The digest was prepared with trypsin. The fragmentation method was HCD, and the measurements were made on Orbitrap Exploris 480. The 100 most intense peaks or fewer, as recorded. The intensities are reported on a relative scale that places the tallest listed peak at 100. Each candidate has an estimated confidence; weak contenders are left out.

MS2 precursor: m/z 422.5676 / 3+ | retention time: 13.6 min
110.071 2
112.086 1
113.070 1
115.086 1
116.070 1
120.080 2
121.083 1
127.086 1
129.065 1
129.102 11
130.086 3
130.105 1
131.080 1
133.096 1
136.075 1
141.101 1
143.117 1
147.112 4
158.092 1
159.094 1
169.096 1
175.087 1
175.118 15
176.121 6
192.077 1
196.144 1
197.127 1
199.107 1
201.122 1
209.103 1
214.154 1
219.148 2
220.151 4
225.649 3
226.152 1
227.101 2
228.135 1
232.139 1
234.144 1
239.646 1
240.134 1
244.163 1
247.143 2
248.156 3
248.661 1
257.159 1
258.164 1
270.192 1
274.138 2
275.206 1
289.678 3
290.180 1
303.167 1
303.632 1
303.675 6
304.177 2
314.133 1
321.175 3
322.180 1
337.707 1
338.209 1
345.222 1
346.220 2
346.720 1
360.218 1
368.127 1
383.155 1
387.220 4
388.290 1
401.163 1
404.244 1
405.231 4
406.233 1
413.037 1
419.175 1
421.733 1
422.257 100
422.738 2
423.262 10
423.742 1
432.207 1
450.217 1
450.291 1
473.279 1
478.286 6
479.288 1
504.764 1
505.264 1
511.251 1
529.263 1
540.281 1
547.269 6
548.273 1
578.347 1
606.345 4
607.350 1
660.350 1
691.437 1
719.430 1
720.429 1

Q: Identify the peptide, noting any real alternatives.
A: IRAHQIPESSK, near certain

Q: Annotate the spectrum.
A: 147.112 = y1 +K, 234.144 = y2 +S, 321.175 = y3 +S, 450.217 = y4 +E, 547.269 = y5 +P, 274.138 = y5(2+), 660.350 = y6 +I, 270.192 = b2 +IR, 478.286 = b4 +AH, 239.646 = b4(2+), 606.345 = b5 +Q, 303.675 = b5(2+), 719.430 = b6 +I, 360.218 = b6(2+), 129.102 = y1-18, 130.086 = y1-17, 303.167 = y3-18, 432.207 = y4-18, 529.263 = y5-18, 127.086 = b2-17(2+), 450.291 = a4, 578.347 = a5, 691.437 = a6, 314.133 = int. PES, 401.163 = int. PESS, 110.071 = imm. H, 112.086 = imm. R-17, 130.105 = y1-18 13C, 304.177 = b5(2+) 13C, 322.180 = y3 13C, 479.288 = b4 13C, 548.273 = y5 13C, 607.350 = b5 13C, 720.429 = b6 13C